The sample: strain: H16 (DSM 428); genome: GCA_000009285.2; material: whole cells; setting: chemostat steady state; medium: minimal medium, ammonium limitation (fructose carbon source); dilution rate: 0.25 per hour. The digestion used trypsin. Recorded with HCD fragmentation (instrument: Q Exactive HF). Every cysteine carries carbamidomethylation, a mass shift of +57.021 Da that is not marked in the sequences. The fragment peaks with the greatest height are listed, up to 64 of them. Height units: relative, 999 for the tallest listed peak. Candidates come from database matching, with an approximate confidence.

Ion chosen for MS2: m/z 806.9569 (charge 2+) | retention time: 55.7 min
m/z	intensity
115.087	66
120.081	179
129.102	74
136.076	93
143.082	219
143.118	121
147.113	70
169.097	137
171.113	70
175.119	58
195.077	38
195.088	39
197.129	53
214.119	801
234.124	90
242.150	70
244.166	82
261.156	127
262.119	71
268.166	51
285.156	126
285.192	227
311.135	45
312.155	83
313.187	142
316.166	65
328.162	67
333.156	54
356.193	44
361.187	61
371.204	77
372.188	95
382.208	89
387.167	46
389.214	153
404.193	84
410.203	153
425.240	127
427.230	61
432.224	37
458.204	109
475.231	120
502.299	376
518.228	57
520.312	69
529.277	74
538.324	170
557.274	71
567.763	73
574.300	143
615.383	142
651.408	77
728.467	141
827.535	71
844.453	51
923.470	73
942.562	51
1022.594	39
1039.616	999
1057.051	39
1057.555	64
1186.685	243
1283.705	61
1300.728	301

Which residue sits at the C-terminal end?
It is lysine (K).

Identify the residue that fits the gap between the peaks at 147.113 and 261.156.
The spacing of 114.043 matches asparagine (N), whose residue mass is 114.043.

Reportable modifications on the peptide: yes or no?
No, nothing to report.

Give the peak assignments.
147.113 -> y1+ +K, 261.156 -> y2+ +N, 389.214 -> y3+ +Q, 502.299 -> y4+ +I, 615.383 -> y5+ +I, 728.467 -> y6+ +L, 827.535 -> y7+ +V, 942.562 -> y8+ +D, 1039.616 -> y9+ +P, 520.312 -> y9++, 1186.685 -> y10+ +F, 1300.728 -> y11+ +N, 143.082 -> b2+ +AA, 214.119 -> b3+ +A, 313.187 -> b4+ +V, 427.230 -> b5+ +N, 574.300 -> b6+ +F, 129.102 -> y1-H2O+, 371.204 -> y3-H2O+, 372.188 -> y3-NH3+, 1022.594 -> y9-NH3+, 1283.705 -> y11-NH3+, 410.203 -> b5-NH3+, 557.274 -> b6-NH3+, 115.087 -> a2+, 285.192 -> a4+, 143.118 -> int(AV-CO), 171.113 -> int(AV), 234.124 -> int(NF-CO), 242.150 -> int(IQ), 262.119 -> int(NF), 285.156 -> int(AVN), 312.155 -> int(PDV), 356.193 -> int(IQN), 361.187 -> int(VNF), 425.240 -> int(PDVL), 432.224 -> int(AVNF), 538.324 -> int(PDVLI), 651.408 -> int(PDVLII), 120.081 -> Imm-F

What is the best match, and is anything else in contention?
AAAVNFPDVLIIQNK
Probability correct: 0.99